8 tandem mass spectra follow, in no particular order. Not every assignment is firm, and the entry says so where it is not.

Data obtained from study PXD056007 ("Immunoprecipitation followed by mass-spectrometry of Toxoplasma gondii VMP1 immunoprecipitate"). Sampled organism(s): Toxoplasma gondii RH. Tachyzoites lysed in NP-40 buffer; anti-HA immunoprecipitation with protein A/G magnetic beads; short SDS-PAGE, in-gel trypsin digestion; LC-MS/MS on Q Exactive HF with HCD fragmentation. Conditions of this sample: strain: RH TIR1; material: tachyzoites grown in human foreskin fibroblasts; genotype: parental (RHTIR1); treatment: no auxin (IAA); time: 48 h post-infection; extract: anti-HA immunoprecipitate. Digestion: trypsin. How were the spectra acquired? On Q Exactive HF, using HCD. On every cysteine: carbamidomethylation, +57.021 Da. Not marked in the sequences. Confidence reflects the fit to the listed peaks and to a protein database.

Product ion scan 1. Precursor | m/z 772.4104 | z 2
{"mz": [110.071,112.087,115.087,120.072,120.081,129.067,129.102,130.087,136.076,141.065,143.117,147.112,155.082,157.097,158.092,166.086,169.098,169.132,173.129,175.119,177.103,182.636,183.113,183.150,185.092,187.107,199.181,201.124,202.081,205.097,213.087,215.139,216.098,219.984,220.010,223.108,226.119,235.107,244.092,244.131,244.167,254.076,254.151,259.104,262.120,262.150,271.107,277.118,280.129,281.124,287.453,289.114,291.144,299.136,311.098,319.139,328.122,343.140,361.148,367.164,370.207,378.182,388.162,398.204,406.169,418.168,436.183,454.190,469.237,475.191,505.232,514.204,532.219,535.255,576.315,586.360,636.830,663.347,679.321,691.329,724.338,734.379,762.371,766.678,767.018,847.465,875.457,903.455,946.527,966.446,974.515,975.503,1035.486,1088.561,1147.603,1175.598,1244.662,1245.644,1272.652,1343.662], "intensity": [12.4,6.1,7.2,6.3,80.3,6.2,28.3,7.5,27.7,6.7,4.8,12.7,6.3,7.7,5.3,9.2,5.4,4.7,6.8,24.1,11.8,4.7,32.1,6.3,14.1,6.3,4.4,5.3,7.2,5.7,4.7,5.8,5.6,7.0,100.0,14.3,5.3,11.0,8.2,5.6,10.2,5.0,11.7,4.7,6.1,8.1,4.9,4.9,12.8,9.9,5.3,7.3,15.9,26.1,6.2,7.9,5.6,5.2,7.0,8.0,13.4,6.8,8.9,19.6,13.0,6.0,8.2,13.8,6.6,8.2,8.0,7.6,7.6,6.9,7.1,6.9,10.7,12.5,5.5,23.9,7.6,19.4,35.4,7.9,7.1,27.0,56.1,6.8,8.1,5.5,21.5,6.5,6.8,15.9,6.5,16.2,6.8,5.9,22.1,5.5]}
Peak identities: 112.087 (immonium R-NH3), 158.092 (y(1)-NH3), 173.129 (a(2)), 175.119 (y(1)), 183.113 (b(2)-H2O), 201.124 (b(2)), 244.167 (a(3)), 254.151 (b(3)-H2O), 262.150 (y(2)), 281.124 (int(PSN-H2O)), 299.136 (int(PSN)), 398.204 (int(PSNV)), 505.232 (y(4)), 636.830 (y(12)++), 663.347 (y(13)-H2O++), 691.329 (y(6)), 762.371 (y(7)), 875.457 (y(8)), 974.515 (y(9)), 1088.561 (y(10)), 1175.598 (y(11)), 1272.652 (y(12))
First choice: VTAPSNVLASVQS[+27.9949]SR
Reliability: 55%
Next best: VTAPSNVLAS[+27.9949]VQSSR (confidence 25%); VTAPSNVLASVQSS[+27.9949]R (confidence 5%); something else (confidence 15%)

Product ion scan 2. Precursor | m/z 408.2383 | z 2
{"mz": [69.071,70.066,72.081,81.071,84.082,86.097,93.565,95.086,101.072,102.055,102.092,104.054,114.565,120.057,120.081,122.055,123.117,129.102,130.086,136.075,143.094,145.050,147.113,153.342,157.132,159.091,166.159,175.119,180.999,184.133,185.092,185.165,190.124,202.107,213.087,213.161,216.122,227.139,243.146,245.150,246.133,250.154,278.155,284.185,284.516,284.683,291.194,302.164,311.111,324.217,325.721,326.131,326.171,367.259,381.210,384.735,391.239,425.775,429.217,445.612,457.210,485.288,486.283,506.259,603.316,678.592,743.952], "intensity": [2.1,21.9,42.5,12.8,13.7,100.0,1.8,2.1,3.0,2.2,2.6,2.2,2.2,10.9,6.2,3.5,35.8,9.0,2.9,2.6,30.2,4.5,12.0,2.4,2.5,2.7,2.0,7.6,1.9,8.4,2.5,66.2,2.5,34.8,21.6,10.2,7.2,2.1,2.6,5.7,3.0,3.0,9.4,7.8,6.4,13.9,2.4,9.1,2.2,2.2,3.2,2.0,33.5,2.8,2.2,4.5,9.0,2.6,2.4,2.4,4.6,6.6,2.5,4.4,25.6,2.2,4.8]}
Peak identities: 70.066 (immonium P), 72.081 (immonium V), 84.082 (immonium K-NH3), 86.097 (immonium L/I), 104.054 (immonium M), 129.102 (y(1)-H2O), 130.086 (y(1)-NH3), 147.113 (y(1)), 185.092 (int(PD-CO)), 185.165 (a(2)), 213.087 (int(PD)), 213.161 (b(2)), 278.155 (y(2)), 302.164 (y(5)++), 326.171 (int(IPD)), 391.239 (y(3)), 457.210 (int(PDLM)), 603.316 (y(5))
First choice: VIPDLMK
Reliability: 65%
Next best: something else (confidence 35%)

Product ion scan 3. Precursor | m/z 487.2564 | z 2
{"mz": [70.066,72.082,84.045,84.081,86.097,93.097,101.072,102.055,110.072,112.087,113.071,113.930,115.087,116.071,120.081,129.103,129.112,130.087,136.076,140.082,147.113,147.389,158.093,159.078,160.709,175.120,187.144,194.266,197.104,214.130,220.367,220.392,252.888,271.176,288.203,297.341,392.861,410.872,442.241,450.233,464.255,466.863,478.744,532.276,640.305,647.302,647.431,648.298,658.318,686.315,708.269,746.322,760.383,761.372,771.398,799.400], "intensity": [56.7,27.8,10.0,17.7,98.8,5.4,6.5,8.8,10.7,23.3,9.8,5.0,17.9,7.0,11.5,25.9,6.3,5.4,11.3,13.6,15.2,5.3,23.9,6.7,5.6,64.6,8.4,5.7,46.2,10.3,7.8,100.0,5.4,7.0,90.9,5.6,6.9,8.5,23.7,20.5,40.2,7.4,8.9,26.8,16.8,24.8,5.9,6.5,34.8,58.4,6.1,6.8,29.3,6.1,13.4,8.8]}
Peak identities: 84.045 (immonium E-H2O), 86.097 (immonium L/I), 102.055 (immonium E), 112.087 (immonium R-NH3), 158.093 (y(1)-NH3), 175.120 (y(1)), 197.104 (b(2)-NH3), 214.130 (b(2)), 271.176 (y(2)-NH3), 288.203 (y(2)), 442.241 (b(4)), 450.233 (y(7)-NH3++), 478.744 (parent-NH3++), 532.276 (y(4)), 647.302 (y(5)), 658.318 (a(6)), 686.315 (b(6)), 760.383 (y(6)), 771.398 (a(7)), 799.400 (b(7))
First choice: GRLDS[+27.9949]ELR
Reliability: 90%
Error: -0.6 ppm

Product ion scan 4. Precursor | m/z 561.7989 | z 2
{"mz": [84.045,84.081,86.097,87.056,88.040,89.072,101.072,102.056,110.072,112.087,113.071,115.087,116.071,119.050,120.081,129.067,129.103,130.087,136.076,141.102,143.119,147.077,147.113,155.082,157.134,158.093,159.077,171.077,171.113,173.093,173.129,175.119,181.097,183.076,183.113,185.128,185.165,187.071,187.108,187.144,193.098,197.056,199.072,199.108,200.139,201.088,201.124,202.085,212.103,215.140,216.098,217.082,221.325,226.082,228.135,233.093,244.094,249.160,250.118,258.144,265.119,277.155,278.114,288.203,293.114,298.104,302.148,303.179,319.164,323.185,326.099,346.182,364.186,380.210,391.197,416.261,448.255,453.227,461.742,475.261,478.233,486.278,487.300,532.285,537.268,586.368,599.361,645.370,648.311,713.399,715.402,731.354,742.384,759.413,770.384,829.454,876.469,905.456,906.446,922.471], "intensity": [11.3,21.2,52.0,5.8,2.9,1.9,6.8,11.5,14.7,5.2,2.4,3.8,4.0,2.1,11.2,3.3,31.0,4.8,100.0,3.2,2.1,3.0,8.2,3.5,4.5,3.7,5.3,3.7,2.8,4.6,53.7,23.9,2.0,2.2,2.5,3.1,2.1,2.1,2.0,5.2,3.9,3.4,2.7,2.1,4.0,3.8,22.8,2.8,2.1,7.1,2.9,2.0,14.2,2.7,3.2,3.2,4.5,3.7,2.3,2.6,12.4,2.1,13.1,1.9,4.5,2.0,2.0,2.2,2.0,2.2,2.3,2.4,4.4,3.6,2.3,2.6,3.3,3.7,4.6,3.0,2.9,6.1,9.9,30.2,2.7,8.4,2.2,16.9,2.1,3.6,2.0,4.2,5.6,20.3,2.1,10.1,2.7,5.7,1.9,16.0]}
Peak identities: 84.081 (immonium K-NH3), 86.097 (immonium L/I), 87.056 (immonium N), 112.087 (immonium R-NH3), 136.076 (immonium Y), 143.119 (int(LG-CO)), 158.093 (y(1)-NH3), 171.113 (int(LG)), 173.129 (a(2)), 175.119 (y(1)), 183.113 (b(2)-H2O), 200.139 (int(NL-CO)), 201.124 (b(2)), 228.135 (int(NL)), 249.160 (int(LY-CO)), 250.118 (int(YN-CO)), 277.155 (int(LY)), 278.114 (int(YN)), 323.185 (y(6)++), 364.186 (b(3)), 380.210 (y(7)++), 391.197 (int(LYN)), 453.227 (y(8)-NH3++), 461.742 (y(8)++), 475.261 (y(4)), 478.233 (b(4)), 532.285 (y(5)), 645.370 (y(6)), 742.384 (y(7)-NH3), 759.413 (y(7)), 905.456 (y(8)-NH3), 922.471 (y(8))
First choice: SLYNLGGS[+27.9949]KR
Reliability: 85%
Next best: something else (confidence 15%)
Error: +0.3 ppm

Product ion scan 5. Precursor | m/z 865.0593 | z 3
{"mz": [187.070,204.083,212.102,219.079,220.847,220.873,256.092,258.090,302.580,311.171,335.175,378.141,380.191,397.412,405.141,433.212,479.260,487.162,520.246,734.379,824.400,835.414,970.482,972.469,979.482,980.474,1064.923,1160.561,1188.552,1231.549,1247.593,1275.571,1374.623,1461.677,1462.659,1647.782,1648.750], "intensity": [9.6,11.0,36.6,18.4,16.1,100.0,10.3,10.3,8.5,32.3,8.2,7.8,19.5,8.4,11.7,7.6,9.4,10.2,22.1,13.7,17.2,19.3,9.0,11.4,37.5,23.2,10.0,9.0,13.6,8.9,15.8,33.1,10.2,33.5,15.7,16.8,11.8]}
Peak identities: 187.070 (int(GE)), 212.102 (int(PN)), 219.079 (b(2)), 258.090 (b(3)-H2O), 311.171 (int(PNV)), 405.141 (b(4)), 433.212 (y(5)), 520.246 (y(6)), 734.379 (y(8)), 824.400 (y(17)++), 835.414 (y(9)), 970.482 (y(20)-H2O++), 972.469 (y(10)), 979.482 (y(20)++), 1188.552 (y(12)), 1231.549 (y(25)++), 1275.571 (y(13)), 1461.677 (y(15)), 1647.782 (y(17))
First choice: MSGECAPNVSVSVSTS[+27.9949]HTTISGGGSR
Reliability: 30%
Next best: MSGECAPNVSVS[+27.9949]VSTSHTTISGGGSR (confidence 25%); MSGECAPNVSVSVST[+27.9949]SHTTISGGGSR (confidence 25%); MSGECAPNVSVSVS[+27.9949]TSHTTISGGGSR (confidence 10%); something else (confidence 10%)

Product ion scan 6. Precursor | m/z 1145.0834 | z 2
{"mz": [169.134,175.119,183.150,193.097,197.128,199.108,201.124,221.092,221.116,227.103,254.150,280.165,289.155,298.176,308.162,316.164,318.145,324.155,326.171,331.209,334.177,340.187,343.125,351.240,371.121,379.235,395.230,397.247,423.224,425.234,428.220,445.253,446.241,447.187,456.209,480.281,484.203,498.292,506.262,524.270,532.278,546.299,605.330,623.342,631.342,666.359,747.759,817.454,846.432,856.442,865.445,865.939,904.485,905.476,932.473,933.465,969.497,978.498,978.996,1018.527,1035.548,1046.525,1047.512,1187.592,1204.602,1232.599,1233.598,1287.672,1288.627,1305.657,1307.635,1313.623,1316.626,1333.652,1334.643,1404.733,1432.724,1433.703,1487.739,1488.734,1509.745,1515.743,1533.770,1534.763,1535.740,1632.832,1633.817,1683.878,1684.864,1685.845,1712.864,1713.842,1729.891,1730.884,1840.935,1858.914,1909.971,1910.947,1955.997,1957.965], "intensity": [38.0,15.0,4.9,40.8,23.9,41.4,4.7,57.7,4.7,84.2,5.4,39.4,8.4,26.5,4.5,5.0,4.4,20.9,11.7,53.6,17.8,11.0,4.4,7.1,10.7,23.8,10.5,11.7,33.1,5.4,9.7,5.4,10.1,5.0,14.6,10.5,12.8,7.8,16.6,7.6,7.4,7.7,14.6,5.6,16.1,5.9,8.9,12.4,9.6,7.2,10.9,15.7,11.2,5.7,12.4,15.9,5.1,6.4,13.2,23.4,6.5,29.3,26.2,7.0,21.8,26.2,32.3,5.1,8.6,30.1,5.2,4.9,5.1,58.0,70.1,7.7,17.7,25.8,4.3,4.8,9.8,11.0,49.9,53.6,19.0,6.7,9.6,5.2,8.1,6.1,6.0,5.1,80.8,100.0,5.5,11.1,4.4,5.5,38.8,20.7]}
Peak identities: 175.119 (y(1)), 193.097 (a(2)), 221.092 (b(2)), 280.165 (int(PVT-H2O)), 298.176 (int(PVT)), 308.162 (int(EPV-H2O)), 316.164 (b(3)-H2O), 324.155 (int(PEP)), 326.171 (int(EPV)), 331.209 (y(3)), 334.177 (b(3)), 340.187 (int(LPE)), 397.247 (int(PVTV)), 423.224 (int(PEPV)), 428.220 (y(4)-NH3), 445.253 (y(4)), 524.270 (int(PEPVT)), 546.299 (y(5)), 623.342 (int(PEPVTV)), 817.454 (y(8)), 856.442 (y(16)-H2O++), 865.445 (y(16)++), 865.939 (y(16)++ isotope), 904.485 (y(9)), 969.497 (y(18)-H2O++), 978.498 (y(18)++), 978.996 (y(18)++ isotope), 1018.527 (y(10)), 1187.592 (y(11)-NH3), 1204.602 (y(11)), 1316.626 (y(12)-NH3), 1333.652 (y(12)), 1334.643 (y(12) isotope), 1432.724 (y(13)), 1515.743 (y(14)-H2O), 1533.770 (y(14)), 1534.763 (y(14) isotope), 1632.832 (y(15)), 1712.864 (y(16)-NH3), 1729.891 (y(16)), 1730.884 (y(16) isotope), 1840.935 (y(17)-H2O), 1858.914 (y(17)), 1955.997 (y(18))
First choice: GYLPEPVTVT[+27.9949]WNSGTLTNGVR
Reliability: 55%
Next best: GYLPEPVTVTWNS[+27.9949]GTLTNGVR (confidence 30%); something else (confidence 15%)

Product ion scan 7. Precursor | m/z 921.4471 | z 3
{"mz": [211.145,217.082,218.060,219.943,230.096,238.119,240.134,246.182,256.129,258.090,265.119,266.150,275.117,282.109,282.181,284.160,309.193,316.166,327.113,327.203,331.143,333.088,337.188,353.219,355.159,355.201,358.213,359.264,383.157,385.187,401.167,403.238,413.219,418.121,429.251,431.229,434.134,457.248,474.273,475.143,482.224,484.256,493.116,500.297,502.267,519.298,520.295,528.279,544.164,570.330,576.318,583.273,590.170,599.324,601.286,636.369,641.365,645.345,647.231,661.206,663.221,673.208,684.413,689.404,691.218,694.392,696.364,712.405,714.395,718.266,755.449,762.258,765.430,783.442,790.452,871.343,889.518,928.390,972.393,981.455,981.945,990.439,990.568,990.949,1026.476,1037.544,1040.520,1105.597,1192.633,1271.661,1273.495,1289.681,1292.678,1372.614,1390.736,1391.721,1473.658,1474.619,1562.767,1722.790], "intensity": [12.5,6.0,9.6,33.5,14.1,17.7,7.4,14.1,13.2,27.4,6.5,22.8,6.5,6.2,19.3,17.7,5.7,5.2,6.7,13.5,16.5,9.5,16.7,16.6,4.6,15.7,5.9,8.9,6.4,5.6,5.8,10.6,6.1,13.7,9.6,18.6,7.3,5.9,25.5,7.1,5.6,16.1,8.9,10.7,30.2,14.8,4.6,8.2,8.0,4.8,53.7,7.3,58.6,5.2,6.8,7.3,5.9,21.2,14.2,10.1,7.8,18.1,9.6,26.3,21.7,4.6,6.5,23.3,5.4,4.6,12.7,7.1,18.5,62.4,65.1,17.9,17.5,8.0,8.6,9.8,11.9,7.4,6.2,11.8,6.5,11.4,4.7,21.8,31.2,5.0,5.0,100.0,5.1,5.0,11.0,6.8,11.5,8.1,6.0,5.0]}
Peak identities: 211.145 (int(PL)), 217.082 (int(DT)), 218.060 (int(CG)), 230.096 (int(PC-CO)), 238.119 (b(3)-H2O), 246.182 (y(2)), 256.129 (b(3)), 258.090 (int(PC)), 266.150 (int(PSV-H2O)), 282.181 (int(PLA)), 284.160 (int(PSV)), 327.203 (a(4)), 331.143 (int(LGC)), 333.088 (int(CGD)), 337.188 (b(4)-H2O), 355.201 (b(4)), 358.213 (int(FPL)), 359.264 (y(3)), 401.167 (int(DTPS)), 418.121 (int(PCC)), 429.251 (int(FPLA)), 431.229 (int(PSVF)), 434.134 (int(CGDT)), 474.273 (a(5)), 475.143 (int(PCCG)), 484.256 (b(5)-H2O), 493.116 (int(CCGD)), 502.267 (b(5)), 519.298 (y(4)), 576.318 (y(5)), 590.170 (int(PCCGD)), 599.324 (b(6)), 601.286 (int(PSS[+27.9949]TVT)), 641.365 (int(PSVFPL)), 645.345 (y(12)++), 684.413 (a(7)), 689.404 (y(6)), 691.218 (int(PCCGDT)), 694.392 (b(7)-H2O), 712.405 (b(7)), 755.449 (a(8)), 765.430 (b(8)-H2O), 783.442 (b(8)), 790.452 (y(7)), 889.518 (y(8)), 981.455 (y(18)-H2O++), 981.945 (y(18)-NH3++), 990.439 (y(18)++), 990.568 (y(9)), 990.949 (y(18)++ isotope), 1040.520 (b(10)), 1105.597 (y(10)), 1192.633 (y(11)), 1271.661 (y(12)-H2O), 1289.681 (y(12)), 1372.614 (b(13)), 1390.736 (y(13)), 1473.658 (b(14)), 1562.767 (y(15)), 1722.790 (y(16))
First choice: APSVFPLAPCCGDTPSS[+27.9949]TVTLGCLVK
Reliability: 85%
Next best: something else (confidence 15%)
Error: +2.5 ppm

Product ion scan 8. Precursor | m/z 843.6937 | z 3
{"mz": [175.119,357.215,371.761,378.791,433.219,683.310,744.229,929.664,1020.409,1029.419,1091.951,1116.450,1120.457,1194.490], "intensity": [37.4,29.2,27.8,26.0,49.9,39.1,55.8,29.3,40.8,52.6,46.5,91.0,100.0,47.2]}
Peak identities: 175.119 (y(1)), 433.219 (y(5)), 683.310 (y(7)), 1029.419 (y(11)), 1091.951 (y(25)++), 1116.450 (y(12)), 1120.457 (y(26)++)
First choice: AAFGGSGGRGSSSGGGYSSGS[+27.9949]SSYGSGGR
Reliability: 10%
Next best: AAFGGSGGRGSSSGGGYSSGSS[+27.9949]SYGSGGR (confidence 10%); AAFGGSGGRGSSSGGGYSS[+27.9949]GSSSYGSGGR (confidence 10%); something else (confidence 70%)